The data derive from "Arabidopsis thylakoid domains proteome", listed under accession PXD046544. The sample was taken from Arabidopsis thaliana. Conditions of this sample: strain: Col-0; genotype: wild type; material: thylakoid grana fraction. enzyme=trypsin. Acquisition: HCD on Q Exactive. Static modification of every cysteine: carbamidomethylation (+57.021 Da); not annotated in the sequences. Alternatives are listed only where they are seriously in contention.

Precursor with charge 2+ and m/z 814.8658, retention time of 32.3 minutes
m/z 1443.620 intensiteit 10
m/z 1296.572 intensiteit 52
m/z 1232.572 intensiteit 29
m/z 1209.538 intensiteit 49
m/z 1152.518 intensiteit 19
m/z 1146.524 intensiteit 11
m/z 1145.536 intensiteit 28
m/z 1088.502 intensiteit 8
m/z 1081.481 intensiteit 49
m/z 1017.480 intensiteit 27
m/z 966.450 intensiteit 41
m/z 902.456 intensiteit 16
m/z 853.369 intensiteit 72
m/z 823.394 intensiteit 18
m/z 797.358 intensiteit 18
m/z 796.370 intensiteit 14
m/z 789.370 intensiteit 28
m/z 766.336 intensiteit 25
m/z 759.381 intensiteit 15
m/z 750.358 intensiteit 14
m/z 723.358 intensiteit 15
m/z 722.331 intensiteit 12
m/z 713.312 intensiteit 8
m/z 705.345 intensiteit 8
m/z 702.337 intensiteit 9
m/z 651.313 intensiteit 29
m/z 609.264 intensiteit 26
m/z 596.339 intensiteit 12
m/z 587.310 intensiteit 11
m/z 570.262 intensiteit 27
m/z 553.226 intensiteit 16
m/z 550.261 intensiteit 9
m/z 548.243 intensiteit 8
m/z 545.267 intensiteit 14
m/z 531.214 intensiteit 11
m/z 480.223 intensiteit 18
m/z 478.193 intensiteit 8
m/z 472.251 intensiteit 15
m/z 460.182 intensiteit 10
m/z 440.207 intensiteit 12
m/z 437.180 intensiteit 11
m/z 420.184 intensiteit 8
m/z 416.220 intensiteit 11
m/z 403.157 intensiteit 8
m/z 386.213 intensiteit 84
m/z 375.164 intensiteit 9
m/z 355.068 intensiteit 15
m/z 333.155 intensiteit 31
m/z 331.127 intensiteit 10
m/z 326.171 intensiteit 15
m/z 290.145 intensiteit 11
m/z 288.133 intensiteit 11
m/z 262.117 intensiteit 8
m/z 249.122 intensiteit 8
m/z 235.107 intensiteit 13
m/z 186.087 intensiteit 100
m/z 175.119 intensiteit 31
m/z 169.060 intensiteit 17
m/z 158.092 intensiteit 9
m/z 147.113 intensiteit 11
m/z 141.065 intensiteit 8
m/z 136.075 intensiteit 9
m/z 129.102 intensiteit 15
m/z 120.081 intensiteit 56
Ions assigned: y1+ 175.12; y2+ 290.15; y3+ 437.18; y4+ 550.26; y5+ 651.31; y6+ 766.34; y7+ 853.37; y8+ 966.45; y9+ 1081.48; y10+ 1152.52; y11+ 1209.54; y12+ 1296.57; y13++ 722.33; b2+ 186.09; b3+ 333.16; b4+ 420.18; b6+ 548.24; y5-CH4SO+ 587.31; y6-CH4SO+ 702.34; y7-CH4SO+ 789.37; y8-CH4SO+ 902.46; y9-CH4SO+ 1017.48; y11-CH4SO+ 1145.54; y12-CH4SO+ 1232.57; y13-H2O++ 713.31; b2-NH3+ 169.06; b4-NH3+ 403.16; b5-NH3+ 460.18; b6-NH3+ 531.21; a2+ 158.09; int. FS 235.11; int. NF 262.12; F immonium 120.08
Assignment: ANFSGADLSDTLM[+15.9949]DR
Estimated confidence: confident, 99%
Competing matches: -
PTMs: oxidation on M13; Formula: C66H105N19O27S; Calculated mass: 1627.7148 Da; Bond coverage: 13 of 14; Precursor neutral mass: 1627.717 Da